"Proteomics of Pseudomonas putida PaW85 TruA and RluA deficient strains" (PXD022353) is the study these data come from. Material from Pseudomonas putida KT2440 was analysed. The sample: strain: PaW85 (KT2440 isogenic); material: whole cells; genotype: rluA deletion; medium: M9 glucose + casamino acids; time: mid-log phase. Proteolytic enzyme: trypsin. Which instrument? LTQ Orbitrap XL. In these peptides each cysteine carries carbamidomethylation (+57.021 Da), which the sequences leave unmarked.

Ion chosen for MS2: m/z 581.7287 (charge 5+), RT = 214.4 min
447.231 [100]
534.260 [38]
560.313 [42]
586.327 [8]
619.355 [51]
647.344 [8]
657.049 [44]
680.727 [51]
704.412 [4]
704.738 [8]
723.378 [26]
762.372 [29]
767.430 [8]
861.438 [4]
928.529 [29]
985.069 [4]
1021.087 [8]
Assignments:
447.231: y4+
560.313: y5+ +L
723.378: y6+ +Y
586.327: b16+++
928.529: b17++ +V
619.355: b17+++
985.069: b18++ +I
657.049: b18+++
680.727: b19+++ +A
704.412: b20+++ +A
Interpretation: HAVSLRPAVINDRDLVVIAAAYLGNTR (high)
Modified residues: none
Chemical formula: C128H214N40O37
Bond coverage: 8 of 26
Protein match: Pantothenate synthetase (panC, Q88DW8)
Species: Pseudomonas putida
Neutral mass: 2903.607 Da